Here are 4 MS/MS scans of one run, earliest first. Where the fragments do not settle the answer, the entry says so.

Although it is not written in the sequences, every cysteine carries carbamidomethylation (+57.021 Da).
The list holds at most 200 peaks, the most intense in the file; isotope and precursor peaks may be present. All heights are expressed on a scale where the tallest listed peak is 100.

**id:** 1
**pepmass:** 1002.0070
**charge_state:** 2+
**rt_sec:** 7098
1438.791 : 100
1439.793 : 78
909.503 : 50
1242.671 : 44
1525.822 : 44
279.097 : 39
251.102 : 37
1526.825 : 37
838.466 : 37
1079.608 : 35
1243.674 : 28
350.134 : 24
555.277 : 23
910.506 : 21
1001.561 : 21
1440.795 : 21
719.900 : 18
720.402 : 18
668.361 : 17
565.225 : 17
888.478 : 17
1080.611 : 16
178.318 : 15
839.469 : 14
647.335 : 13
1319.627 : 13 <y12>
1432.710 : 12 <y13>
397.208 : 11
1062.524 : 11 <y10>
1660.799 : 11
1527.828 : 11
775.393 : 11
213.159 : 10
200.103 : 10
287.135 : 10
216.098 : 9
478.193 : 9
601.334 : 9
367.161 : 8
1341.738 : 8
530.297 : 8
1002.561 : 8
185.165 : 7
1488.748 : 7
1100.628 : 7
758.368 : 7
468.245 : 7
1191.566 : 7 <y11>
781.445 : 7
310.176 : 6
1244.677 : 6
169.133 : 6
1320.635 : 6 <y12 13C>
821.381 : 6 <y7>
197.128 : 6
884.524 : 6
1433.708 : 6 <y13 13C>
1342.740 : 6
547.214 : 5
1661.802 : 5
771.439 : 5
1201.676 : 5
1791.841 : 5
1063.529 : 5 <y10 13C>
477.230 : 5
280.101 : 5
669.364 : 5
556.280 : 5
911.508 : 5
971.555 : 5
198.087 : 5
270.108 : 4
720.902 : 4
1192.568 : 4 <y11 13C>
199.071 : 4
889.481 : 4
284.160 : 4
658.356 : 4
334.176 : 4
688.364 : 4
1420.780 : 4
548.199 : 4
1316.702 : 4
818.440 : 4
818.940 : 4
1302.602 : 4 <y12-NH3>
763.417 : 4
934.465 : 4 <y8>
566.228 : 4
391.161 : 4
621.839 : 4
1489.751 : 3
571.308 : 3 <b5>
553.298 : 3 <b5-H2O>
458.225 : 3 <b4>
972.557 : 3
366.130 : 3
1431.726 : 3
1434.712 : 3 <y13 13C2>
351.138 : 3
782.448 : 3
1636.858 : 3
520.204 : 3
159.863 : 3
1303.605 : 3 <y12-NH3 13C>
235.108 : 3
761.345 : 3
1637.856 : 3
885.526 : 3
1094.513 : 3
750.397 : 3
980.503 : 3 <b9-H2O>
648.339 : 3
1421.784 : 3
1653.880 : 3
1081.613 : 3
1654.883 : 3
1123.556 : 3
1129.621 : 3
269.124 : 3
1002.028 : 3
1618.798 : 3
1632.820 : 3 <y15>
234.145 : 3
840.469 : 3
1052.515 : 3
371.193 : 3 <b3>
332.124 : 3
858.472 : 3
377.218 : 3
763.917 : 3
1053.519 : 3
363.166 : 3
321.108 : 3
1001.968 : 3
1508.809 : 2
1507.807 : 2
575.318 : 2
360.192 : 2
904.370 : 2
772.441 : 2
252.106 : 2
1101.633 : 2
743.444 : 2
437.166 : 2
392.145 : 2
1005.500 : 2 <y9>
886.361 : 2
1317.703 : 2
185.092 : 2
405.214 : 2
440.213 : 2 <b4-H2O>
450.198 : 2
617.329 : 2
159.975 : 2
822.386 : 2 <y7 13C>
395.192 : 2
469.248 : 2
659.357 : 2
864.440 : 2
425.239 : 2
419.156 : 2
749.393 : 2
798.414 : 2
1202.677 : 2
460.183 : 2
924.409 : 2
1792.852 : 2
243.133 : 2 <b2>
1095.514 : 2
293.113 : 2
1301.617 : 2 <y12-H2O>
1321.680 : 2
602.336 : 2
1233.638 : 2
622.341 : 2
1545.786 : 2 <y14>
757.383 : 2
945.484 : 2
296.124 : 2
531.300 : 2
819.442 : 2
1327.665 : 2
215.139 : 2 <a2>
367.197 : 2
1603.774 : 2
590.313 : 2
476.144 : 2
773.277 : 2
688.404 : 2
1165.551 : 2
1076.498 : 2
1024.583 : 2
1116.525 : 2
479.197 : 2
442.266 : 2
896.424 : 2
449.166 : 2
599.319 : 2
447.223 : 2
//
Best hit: LEQSLIQEGALGEELSMR (65%) or IEQSLIQEGALGEELSMR (25%)

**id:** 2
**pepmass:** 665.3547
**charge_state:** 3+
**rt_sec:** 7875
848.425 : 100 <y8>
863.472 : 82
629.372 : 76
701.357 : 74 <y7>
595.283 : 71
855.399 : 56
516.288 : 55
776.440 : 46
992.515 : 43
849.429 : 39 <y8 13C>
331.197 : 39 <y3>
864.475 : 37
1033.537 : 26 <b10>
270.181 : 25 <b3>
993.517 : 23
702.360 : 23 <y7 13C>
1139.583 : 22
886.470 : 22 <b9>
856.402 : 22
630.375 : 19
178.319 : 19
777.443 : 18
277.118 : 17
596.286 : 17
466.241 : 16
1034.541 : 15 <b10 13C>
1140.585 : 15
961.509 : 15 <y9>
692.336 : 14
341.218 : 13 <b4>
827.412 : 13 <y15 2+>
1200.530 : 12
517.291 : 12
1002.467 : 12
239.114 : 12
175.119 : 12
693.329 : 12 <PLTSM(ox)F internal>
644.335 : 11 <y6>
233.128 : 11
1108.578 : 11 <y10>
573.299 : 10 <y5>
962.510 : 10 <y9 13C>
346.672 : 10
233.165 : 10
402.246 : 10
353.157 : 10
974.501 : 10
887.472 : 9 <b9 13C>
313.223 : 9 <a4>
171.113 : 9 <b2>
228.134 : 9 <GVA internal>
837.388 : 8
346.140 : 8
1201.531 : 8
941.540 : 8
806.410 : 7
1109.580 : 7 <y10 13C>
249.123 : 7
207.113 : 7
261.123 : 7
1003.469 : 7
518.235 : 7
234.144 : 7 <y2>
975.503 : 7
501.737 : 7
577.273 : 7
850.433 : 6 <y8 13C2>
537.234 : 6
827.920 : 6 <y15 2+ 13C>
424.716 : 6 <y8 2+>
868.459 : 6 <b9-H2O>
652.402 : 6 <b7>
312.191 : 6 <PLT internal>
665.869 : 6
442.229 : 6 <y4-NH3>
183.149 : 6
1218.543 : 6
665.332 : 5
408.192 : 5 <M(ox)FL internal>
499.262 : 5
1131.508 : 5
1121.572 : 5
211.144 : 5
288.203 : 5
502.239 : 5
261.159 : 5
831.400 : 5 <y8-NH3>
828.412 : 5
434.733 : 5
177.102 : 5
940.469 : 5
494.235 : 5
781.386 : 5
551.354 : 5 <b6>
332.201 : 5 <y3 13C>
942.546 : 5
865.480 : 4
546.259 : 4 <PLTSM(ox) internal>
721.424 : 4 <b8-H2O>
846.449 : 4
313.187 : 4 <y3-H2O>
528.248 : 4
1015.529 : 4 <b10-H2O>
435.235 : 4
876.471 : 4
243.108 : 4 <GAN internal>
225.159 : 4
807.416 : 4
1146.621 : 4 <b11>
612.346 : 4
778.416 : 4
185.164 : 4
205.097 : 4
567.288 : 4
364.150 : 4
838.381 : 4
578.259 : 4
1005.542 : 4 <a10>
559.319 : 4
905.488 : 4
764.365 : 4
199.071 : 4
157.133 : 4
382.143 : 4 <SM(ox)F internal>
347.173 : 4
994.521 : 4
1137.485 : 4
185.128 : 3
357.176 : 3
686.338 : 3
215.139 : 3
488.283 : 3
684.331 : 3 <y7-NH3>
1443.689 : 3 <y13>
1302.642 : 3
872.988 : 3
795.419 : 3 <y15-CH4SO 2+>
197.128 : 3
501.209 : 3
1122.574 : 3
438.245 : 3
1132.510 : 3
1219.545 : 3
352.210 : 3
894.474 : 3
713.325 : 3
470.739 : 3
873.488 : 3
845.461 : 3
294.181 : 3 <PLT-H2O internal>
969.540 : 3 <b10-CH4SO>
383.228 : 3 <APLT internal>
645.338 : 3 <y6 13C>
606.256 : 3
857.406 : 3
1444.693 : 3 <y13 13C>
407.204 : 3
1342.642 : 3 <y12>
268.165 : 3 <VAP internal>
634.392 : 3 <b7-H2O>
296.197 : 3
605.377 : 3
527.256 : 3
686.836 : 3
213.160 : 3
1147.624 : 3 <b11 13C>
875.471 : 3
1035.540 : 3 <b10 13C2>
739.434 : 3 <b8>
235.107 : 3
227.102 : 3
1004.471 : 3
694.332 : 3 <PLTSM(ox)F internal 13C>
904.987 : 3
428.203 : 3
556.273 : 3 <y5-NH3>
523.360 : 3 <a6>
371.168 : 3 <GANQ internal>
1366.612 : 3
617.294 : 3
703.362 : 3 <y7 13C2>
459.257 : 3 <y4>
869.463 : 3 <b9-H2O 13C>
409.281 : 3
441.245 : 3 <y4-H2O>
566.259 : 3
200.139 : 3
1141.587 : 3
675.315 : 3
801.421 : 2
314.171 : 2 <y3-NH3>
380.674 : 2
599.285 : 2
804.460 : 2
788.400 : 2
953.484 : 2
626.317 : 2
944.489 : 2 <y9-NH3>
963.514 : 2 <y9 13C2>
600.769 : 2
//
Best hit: LGVAPLTSM(ox)FLFGANQPSK (99%)
Probable second peptide in the scan: THNLEPYFESFINNLR/3 at m/z 665.33, with y1 175.119, b2 239.114, y2 288.203, b3 353.157, y3 402.246, b4 466.241, y4 516.288, b5 595.283, y5 629.372, b6 692.336, y6 776.440, b7 855.399, y7 863.472, y8 992.515, b8 1002.467, b9 1131.508, y9 1139.583, b10 1218.543, y10 1302.642

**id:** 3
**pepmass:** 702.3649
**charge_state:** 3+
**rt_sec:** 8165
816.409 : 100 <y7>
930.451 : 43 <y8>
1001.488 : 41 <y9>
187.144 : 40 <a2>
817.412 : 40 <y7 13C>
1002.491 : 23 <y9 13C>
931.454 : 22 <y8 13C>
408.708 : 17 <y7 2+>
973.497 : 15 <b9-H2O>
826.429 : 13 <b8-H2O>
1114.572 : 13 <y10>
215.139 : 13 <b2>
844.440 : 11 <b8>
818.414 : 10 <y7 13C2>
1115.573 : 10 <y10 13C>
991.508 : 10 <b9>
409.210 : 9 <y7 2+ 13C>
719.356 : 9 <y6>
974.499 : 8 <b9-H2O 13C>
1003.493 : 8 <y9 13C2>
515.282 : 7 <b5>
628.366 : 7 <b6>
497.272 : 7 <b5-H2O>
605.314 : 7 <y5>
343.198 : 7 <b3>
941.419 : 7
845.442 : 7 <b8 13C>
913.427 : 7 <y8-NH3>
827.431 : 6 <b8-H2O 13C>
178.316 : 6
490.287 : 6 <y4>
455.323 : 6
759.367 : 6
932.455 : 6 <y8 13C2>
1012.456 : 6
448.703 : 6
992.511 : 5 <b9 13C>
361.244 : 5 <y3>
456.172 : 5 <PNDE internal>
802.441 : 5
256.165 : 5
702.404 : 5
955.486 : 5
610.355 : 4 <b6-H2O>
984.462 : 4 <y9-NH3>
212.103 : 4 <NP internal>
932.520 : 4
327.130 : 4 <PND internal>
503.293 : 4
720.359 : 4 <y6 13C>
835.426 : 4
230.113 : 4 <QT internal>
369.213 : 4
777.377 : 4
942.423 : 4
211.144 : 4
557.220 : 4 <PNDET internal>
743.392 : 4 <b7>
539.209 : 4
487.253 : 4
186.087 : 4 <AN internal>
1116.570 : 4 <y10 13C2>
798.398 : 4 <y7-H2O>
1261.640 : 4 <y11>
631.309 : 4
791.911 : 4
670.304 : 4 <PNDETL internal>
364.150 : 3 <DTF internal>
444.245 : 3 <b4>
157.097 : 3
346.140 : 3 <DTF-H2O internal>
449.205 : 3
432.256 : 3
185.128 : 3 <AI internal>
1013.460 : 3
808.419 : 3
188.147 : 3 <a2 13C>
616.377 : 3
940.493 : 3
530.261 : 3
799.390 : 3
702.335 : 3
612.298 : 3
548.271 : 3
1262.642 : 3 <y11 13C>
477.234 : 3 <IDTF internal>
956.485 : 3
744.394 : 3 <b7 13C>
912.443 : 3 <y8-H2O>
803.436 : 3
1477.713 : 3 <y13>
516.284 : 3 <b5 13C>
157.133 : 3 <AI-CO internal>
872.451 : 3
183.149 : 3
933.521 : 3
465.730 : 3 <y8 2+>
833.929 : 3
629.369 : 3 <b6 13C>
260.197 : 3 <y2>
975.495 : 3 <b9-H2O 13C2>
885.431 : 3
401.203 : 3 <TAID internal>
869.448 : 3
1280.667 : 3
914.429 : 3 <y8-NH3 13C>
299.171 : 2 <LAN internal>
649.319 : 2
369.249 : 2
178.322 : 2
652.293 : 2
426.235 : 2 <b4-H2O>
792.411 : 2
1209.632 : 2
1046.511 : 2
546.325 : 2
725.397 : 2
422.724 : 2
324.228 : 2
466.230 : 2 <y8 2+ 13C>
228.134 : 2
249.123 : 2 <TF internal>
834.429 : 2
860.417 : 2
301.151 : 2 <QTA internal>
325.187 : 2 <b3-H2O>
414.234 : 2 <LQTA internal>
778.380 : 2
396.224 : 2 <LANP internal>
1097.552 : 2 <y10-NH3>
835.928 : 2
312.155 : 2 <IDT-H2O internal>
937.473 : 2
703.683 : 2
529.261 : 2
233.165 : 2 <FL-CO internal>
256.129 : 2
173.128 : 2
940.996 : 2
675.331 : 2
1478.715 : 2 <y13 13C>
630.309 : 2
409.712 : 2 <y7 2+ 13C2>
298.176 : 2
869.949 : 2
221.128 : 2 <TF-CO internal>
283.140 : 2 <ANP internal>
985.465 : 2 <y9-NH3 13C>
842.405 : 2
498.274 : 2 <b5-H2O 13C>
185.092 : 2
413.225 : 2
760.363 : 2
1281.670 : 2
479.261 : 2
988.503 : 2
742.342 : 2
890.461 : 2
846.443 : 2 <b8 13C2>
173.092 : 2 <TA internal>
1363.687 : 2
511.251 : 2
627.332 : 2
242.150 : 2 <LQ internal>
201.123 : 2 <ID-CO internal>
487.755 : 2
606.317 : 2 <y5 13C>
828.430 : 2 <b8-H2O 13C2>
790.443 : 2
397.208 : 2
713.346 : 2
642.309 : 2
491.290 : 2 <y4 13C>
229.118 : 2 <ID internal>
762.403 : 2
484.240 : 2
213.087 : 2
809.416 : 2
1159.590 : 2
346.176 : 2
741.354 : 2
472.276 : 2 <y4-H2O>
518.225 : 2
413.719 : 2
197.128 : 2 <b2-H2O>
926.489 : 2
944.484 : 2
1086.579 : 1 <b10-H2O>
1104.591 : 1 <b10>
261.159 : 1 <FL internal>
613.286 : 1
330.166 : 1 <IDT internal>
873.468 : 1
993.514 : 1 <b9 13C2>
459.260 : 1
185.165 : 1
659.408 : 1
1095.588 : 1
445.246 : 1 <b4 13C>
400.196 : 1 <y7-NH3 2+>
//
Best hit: TLQTAIDTFLANPNDETLK (99%)

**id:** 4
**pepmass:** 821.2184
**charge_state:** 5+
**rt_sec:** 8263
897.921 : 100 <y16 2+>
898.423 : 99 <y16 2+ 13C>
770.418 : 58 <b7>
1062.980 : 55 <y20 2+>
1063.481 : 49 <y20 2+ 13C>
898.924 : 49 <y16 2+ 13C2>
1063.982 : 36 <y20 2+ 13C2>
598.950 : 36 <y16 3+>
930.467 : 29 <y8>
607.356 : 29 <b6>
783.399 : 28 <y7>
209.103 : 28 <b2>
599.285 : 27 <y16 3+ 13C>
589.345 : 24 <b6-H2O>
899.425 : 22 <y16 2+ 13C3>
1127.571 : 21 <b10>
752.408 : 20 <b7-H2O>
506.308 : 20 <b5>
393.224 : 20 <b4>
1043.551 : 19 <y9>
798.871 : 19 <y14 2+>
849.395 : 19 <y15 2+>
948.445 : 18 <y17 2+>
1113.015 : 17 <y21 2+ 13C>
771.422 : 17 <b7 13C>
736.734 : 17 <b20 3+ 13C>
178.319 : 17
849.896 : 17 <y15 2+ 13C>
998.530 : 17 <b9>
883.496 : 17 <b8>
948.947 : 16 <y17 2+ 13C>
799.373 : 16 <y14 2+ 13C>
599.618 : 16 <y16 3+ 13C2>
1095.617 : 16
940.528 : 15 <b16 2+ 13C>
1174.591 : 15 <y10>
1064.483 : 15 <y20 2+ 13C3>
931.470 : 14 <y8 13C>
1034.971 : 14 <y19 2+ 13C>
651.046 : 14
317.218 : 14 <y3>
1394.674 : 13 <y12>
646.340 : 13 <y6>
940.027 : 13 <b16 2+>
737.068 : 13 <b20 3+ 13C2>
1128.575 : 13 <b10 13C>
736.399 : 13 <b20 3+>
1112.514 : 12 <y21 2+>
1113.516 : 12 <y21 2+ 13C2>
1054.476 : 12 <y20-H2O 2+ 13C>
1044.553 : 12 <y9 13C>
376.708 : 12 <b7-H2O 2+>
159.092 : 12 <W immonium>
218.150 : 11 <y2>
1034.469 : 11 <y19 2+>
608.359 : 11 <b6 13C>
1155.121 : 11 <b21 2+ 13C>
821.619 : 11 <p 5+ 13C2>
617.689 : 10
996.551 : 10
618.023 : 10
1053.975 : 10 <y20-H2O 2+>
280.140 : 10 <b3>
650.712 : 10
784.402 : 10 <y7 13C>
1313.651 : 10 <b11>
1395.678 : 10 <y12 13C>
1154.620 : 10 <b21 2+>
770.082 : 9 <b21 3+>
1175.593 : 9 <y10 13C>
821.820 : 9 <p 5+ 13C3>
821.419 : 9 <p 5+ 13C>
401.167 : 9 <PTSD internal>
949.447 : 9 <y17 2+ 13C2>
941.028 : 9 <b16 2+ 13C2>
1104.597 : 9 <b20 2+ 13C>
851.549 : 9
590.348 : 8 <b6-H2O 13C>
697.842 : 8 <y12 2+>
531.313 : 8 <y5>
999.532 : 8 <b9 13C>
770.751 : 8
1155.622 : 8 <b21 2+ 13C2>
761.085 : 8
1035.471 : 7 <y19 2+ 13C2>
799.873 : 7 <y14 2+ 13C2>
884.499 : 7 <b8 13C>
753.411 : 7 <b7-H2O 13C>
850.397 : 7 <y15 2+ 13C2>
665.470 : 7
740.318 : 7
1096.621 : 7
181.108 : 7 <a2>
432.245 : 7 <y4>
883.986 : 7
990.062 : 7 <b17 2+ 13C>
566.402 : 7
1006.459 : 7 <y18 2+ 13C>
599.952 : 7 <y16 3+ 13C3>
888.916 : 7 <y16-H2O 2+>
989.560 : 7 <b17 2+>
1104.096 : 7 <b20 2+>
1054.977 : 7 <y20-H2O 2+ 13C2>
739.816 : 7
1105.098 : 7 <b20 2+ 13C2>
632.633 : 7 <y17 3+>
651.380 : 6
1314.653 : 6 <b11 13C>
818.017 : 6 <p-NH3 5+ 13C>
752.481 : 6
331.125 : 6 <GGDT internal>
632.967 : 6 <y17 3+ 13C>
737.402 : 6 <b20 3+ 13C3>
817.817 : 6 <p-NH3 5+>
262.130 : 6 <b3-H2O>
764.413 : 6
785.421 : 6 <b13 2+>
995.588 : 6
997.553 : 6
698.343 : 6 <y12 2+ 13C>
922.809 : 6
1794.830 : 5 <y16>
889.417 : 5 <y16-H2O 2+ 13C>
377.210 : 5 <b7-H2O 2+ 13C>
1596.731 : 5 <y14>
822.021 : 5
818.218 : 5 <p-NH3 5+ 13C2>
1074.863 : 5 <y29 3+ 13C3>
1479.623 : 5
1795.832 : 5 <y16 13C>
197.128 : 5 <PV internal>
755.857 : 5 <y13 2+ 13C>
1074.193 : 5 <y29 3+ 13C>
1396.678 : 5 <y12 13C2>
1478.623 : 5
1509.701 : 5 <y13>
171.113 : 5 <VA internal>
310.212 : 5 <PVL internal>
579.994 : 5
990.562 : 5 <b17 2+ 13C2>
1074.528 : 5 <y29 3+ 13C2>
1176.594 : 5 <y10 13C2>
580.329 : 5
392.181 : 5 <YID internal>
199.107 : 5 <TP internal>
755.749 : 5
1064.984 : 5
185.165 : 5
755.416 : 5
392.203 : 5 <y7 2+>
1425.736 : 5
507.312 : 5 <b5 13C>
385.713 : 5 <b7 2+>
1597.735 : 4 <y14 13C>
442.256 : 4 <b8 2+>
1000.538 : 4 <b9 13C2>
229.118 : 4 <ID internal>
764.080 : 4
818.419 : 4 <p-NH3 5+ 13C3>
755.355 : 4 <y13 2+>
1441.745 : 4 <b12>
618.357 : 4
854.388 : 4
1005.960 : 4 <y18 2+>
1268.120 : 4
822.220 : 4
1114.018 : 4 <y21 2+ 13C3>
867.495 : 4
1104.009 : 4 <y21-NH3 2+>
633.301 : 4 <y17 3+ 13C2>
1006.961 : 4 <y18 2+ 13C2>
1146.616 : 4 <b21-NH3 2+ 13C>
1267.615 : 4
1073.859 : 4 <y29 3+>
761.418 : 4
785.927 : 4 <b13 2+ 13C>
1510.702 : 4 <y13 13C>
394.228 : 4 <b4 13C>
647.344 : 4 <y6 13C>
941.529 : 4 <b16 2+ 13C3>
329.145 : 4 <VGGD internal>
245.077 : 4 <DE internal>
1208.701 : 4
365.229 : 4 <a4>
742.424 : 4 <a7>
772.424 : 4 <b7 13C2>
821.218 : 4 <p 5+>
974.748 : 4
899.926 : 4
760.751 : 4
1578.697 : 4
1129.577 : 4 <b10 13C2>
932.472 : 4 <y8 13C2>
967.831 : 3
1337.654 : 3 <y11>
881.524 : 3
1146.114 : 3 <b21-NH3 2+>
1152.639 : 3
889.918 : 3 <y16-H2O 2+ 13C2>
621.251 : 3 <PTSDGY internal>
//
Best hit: HAAILTYIDEWKKPVLVGGDTPTSDGYMLFHDVDVAK (50%) or HAAILTYIDEWKKPVIVGGDTPTSDGYMLFHDVDVAK (50%)

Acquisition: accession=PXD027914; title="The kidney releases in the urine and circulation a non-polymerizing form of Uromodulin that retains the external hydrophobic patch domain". Experimental condition: organism: Homo sapiens; method: Orbitrap Fusion Lumos, trypsin digest, EThcD. The peptides result from digestion with trypsin. The method of fragmentation was HCD.